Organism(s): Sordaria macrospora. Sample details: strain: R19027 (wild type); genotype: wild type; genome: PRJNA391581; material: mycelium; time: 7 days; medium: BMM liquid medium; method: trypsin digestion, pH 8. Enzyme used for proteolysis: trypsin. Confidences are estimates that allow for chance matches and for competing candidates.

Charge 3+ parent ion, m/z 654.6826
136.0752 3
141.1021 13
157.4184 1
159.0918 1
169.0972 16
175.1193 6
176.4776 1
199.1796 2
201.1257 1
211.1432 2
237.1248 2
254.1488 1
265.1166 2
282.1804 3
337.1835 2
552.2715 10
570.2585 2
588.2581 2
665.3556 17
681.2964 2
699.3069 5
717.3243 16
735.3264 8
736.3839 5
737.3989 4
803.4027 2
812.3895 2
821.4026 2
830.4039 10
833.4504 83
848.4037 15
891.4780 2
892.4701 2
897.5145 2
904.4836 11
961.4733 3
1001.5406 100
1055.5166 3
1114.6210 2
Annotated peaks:
ion	m/z
y1 +R	175.1193
y4 +FTE	552.2715
y5 +L	665.3556
y6 +A	736.3839
y7 +P	833.4504
y8 +A	904.4836
y9 +P	1001.5406
y10 +L	1114.6210
b7	588.2581
b8 +F	735.3264
b9 +I	848.4037
b7-H2O	570.2585
b8-H2O	717.3243
b9-H2O	830.4039
internal-PA-CO	141.1021
internal-PA	169.0972
internal-LP	211.1432
internal-LPA	282.1804
internal-PAPA	337.1835
Top candidate: TGPSSSAFILPAPALFTER (99%)
PTMs: none | Precursor mass error: +0.1 ppm | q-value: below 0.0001 | Observed mass: 1961.026 Da | Residues whose order the peaks leave open: T1-A7, F16-E18